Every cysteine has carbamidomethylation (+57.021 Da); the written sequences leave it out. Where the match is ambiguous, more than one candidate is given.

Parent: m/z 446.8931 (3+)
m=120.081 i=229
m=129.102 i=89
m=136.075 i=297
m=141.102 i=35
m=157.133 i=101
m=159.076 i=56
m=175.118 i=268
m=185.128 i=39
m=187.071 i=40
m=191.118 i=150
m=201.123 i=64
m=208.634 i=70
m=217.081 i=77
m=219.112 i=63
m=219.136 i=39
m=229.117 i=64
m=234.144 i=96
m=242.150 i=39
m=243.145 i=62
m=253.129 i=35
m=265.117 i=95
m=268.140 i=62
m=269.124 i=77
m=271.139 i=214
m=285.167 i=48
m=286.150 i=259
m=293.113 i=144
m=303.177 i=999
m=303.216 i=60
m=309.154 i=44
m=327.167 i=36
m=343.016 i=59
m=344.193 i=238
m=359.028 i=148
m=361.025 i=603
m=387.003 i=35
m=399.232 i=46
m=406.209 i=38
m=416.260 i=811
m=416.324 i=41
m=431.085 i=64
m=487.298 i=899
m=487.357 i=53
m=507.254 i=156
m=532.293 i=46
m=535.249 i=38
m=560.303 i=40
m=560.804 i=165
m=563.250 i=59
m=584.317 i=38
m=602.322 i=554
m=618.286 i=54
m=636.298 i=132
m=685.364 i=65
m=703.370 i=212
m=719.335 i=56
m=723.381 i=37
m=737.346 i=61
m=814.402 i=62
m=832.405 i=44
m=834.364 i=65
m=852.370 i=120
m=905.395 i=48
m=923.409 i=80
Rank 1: TK[GG]YETDAIQR
Probability: 98%
PTMs: a diglycine remnant of ubiquitin on K2
Precursor error: -0.1 ppm
Explained intensity: 70%
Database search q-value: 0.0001
Precursor neutral mass: 1337.657 Da
Annotated peaks: y1 = 175.118, y2 = 303.177, y3 = 416.260, y3++ = 208.634, y4 = 487.298, y5 = 602.322, y6 = 703.370, y7 = 832.405, b2 = 344.193, b3 = 507.254, b4 = 636.298, b5 = 737.346, b6 = 852.370, b7 = 923.409, y2-H2O = 285.167, y2-NH3 = 286.150, y3-NH3 = 399.232, y5-H2O = 584.317, y6-H2O = 685.364, y7-H2O = 814.402, b2-NH3 = 327.167, b4-H2O = 618.286, b5-H2O = 719.335, b6-H2O = 834.364, b7-H2O = 905.395, internal AI-CO = 157.133, internal DA-CO = 159.076, internal AI = 185.128, internal DA = 187.071, internal TD = 217.081, internal IQ = 242.150, internal YE-CO = 265.117, internal YE = 293.113, internal K[GG]Y = 406.209, internal K[GG]YE = 535.249, imm Y = 136.075

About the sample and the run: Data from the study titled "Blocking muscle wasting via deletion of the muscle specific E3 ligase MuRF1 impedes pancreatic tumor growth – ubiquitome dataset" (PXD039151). Sample origin: Mus musculus. Experimental condition: material: tibialis anterior muscle (pooled); extract: diGly (K-ε-GG) ubiquitin remnant peptide enrichment. The peptides result from digestion with trypsin. The instrument in this experiment was Orbitrap Fusion Lumos; ions were fragmented by HCD.